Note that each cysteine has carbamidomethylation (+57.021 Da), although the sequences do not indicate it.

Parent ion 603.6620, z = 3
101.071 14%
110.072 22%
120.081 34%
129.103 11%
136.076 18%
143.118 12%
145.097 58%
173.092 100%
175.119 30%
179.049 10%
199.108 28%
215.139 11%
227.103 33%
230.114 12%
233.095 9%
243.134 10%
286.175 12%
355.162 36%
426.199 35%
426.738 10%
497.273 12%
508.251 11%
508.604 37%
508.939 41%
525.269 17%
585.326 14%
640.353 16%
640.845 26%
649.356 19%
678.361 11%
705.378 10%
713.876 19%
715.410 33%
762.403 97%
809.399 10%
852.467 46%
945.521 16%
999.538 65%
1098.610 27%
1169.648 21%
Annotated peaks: 175.12 = y1 +R | 715.41 = y6 | 852.47 = y7 +H | 426.74 = y7(2+) | 999.54 = y8 +F | 1098.61 = y9 +V | 1169.65 = y10 +A | 585.33 = y10(2+) | 649.36 = y11(2+) +Q | 713.88 = y12(2+) +E | 762.40 = y13(2+) +P | 508.60 = y13(3+) | 173.09 = b2 +TA | 286.18 = b3 +I | 640.35 = y11-18(2+) | 640.85 = y11-17(2+) | 145.10 = a2 | 199.11 = internal PE-28 | 227.10 = internal PE | 355.16 = internal PEQ | 426.20 = internal PEQA | 525.27 = internal PEQAV | 101.07 = Q immonium | 110.07 = H immonium | 120.08 = F immonium | 508.94 = y13(3+) 13C
Proposed peptide: TAIPEQAVFHINLAER [very high, 99%]
Theoretical neutral mass: 1807.9581 Da
Matched intensity: 85%
Species: Gallus gallus
Observed mass: 1807.964 Da

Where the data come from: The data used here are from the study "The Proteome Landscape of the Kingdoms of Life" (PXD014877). Digestion: trypsin. Acquisition: HCD on Q Exactive.